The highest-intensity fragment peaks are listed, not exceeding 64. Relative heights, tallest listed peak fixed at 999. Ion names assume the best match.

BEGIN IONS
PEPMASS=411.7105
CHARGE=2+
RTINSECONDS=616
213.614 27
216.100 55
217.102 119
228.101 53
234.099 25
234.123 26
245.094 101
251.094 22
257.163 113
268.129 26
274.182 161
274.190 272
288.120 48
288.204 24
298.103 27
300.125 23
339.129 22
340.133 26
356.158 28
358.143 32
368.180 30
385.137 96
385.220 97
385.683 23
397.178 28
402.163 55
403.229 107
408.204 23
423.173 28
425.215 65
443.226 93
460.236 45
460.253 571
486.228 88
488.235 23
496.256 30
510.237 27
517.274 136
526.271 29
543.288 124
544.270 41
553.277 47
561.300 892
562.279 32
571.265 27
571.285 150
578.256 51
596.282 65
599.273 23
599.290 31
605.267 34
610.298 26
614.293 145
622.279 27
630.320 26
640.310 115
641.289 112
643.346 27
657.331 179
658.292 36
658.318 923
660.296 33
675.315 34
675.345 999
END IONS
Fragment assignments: 274.190 is y2 +VR, 403.229 is y3 +E, 460.253 is y4 +G, 561.300 is y5 +T, 675.345 is y6 +N, 257.163 is y2-NH3, 385.220 is y3-H2O, 443.226 is y4-NH3, 543.288 is y5-H2O, 544.270 is y5-NH3, 657.331 is y6-H2O, 658.318 is y6-NH3, 245.094 is b2-NH3, 234.123 is a2, 216.100 is int(NT), 288.120 is int(TGE), 402.163 is int(NTGE)
Interpretation: FNTGEVR [0.99]
Modified residues: none; Molecular formula: C35H55N11O12; Cleavages seen: 5 of 6; Termini: one end was not made by the enzyme

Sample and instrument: The protease here was trypsin. The spectra were recorded on timsTOF Pro.